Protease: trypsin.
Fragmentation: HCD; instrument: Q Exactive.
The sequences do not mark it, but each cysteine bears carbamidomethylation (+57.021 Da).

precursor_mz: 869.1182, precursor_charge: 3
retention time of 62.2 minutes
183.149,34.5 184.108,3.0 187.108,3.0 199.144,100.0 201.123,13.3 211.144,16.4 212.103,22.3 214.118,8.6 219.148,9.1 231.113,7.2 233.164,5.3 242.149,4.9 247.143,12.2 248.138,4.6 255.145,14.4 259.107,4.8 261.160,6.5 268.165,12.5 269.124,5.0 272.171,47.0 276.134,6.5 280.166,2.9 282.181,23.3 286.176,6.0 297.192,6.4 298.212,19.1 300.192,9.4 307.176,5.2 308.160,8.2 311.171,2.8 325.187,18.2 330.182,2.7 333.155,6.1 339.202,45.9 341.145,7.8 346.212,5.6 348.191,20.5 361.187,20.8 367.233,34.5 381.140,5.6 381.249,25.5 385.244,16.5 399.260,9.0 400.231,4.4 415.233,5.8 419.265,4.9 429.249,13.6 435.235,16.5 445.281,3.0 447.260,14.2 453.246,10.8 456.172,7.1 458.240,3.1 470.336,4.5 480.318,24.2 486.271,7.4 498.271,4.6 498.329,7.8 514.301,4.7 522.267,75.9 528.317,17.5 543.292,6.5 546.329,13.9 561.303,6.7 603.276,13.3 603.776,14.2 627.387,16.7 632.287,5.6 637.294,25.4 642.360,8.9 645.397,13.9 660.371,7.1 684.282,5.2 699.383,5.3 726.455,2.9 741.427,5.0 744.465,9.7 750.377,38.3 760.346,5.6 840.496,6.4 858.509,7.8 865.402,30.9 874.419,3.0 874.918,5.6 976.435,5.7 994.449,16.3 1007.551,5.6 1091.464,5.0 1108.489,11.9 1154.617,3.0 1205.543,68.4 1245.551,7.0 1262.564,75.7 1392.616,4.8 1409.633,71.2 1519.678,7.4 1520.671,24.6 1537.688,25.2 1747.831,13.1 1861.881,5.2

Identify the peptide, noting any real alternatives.
VVVSIFVNPIQFGPNEDLDSYPR (very high, 99%)

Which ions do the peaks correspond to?
m/z 199.144: b2
m/z 522.267: y4
m/z 1262.564: y11
m/z 1409.633: y12
m/z 1205.543: y10
m/z 272.171: y2
m/z 339.202: internal PIQ
m/z 750.377: y6
m/z 183.149: internal PI-CO
m/z 367.233: b4-H2O
m/z 865.402: y7
m/z 637.294: y5
m/z 1537.688: y13
m/z 1520.671: y13-NH3
m/z 480.318: b5-H2O
m/z 282.181: internal VSI-H2O
m/z 212.103: internal NP
m/z 361.187: internal FVN
m/z 348.191: internal SIF
m/z 298.212: b3
m/z 325.187: internal NPI
m/z 627.387: b6-H2O
m/z 385.244: b4
m/z 435.235: y3
m/z 211.144: internal PI
m/z 994.449: y8
m/z 255.145: y2-NH3
m/z 447.260: internal VSIF
m/z 603.776: y10(2+) M+1
m/z 645.397: b6
m/z 201.123: internal SI
m/z 603.276: y10(2+)
m/z 1747.831: y15
m/z 268.165: internal VVS-H2O
m/z 247.143: internal FV
m/z 1108.489: y9
m/z 453.246: internal NPIQ
m/z 744.465: b7
m/z 300.192: internal VSI
m/z 219.148: internal FV-CO
m/z 399.260: internal VVSI
m/z 214.118: internal VN
m/z 498.329: b5
m/z 341.145: internal PNE
m/z 858.509: b8
m/z 486.271: internal PIQF
m/z 1519.678: y13-H2O
m/z 456.172: internal PNED
m/z 261.160: internal IF
m/z 543.292: internal PIQFG
m/z 276.134: internal QF
m/z 840.496: b8-H2O
m/z 333.155: internal QFG
m/z 286.176: internal VVS
m/z 976.435: y8-H2O
m/z 874.918: y15(2+) M+1
m/z 760.346: y13-H2O(2+)
m/z 233.164: internal IF-CO
m/z 684.282: internal PNEDLD
m/z 1861.881: y16
m/z 269.124: internal GPN
m/z 1091.464: y9-NH3
m/z 242.149: internal IQ
m/z 1392.616: y12-NH3
m/z 248.138: internal QF-CO
m/z 470.336: a5
m/z 458.240: internal FVNP
m/z 874.419: y15(2+)
m/z 184.108: internal NP-CO
m/z 187.108: internal VS
m/z 726.455: b7-H2O
m/z 311.171: internal VNP
m/z 330.182: internal SIF-H2O